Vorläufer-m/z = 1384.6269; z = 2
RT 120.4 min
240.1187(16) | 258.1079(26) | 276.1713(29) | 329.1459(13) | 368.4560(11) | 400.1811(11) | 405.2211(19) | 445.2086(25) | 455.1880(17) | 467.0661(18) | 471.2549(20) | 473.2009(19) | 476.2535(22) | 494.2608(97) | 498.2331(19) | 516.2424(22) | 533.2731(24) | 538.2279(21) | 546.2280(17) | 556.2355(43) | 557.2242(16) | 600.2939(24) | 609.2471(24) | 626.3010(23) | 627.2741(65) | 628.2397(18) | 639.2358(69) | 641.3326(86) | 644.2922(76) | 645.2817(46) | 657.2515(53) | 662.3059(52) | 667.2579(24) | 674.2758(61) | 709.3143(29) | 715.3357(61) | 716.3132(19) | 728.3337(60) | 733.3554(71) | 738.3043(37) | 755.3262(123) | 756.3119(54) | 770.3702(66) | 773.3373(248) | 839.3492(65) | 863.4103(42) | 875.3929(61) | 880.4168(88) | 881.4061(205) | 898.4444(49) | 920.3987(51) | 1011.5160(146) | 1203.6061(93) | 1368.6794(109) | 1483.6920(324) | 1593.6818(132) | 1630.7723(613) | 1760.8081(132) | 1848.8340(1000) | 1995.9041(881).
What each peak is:
* 494.26 = y4
* 641.33 = y5 +F
* 770.37 = y6 +E
* 898.44 = y7 +Q
* 1011.52 = y8 +I
* 1368.68 = y11 +QTQ
* 1483.69 = y12 +D
* 1630.77 = y13 +F
* 881.41 = y14++ +M
* 1848.83 = y15 +S
* 1995.90 = y16 +F
* 329.15 = b4
* 473.20 = b6 +GS
* 674.28 = b8 +SN
* 773.34 = b9 +V
* 920.40 = b10 +F
* 476.25 = y4-H2O
* 880.42 = y7-H2O
* 733.36 = y12-H2O++
* 455.19 = b6-H2O
* 657.25 = b8-NH3
* 755.33 = b9-H2O
* 756.31 = b9-NH3
* 258.11 = QE internal
* 276.17 = FK internal
* 471.25 = QTQI internal
* 533.27 = QEFK internal
Top candidate: AGAEGSSNVFSMFDQTQIQEFKEAF
Probability: 99%
Calculated mass: 2767.2436 Da; Precursor error: -1.6 ppm; Protein: Myosin regulatory light chain 11 (Myl11, P97457); Position in protein: 10-34; Protein's organism: Mus musculus; Order not fixed by the main ion series: A1-E4, G5-S6, S7-N8, Q15-Q17, K22-F25

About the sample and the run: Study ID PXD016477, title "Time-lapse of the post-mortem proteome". The biological source of the sample is Mus musculus. Recorded for this sample: strain: CBB6F1; material: mandible (dentary); genotype: wild type; treatment: post-mortem at 21 °C; time: 24 h post-mortem. enzyme=trypsin. Acquisition instrument: Q Exactive.